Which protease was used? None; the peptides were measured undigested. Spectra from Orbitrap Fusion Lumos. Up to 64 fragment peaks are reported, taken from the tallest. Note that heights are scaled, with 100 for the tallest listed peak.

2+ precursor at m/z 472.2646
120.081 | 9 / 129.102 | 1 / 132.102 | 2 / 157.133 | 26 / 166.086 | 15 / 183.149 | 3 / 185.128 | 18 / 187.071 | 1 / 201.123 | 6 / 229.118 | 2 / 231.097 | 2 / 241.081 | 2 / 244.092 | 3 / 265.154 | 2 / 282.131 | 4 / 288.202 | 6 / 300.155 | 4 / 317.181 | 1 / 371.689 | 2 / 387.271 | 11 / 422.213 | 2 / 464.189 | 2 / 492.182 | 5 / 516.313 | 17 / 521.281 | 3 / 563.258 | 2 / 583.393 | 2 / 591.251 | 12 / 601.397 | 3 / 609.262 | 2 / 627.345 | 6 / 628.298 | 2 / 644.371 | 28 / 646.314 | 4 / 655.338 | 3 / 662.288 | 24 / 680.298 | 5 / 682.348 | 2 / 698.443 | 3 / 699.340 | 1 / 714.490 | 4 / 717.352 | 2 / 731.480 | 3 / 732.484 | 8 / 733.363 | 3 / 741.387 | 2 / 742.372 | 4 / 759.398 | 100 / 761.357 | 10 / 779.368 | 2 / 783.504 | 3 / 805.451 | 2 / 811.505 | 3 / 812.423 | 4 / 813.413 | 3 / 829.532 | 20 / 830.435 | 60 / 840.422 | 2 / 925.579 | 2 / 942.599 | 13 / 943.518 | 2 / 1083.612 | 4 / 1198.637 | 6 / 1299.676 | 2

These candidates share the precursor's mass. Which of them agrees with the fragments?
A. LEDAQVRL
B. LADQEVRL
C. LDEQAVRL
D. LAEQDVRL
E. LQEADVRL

B, peptide LADQEVRL.

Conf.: confident
Peaks accounted for: y(1) 132.10 | y(2) 288.20 | y(3) 387.27 | y(4) 516.31 | y(5) 644.37 | y(6) 759.40 | y(7) 830.44 | b(2) 185.13 | b(3) 300.16 | b(7) 812.42 | y(5)-NH3 627.35 | y(6)-H2O 741.39 | y(6)-NH3 742.37 | y(6)-NH3++ 371.69 | y(7)-NH3 813.41 | a(2) 157.13 | precursor 943.52 | AD internal 187.07 | EV-CO internal 201.12 | EV internal 229.12 | DQ internal 244.09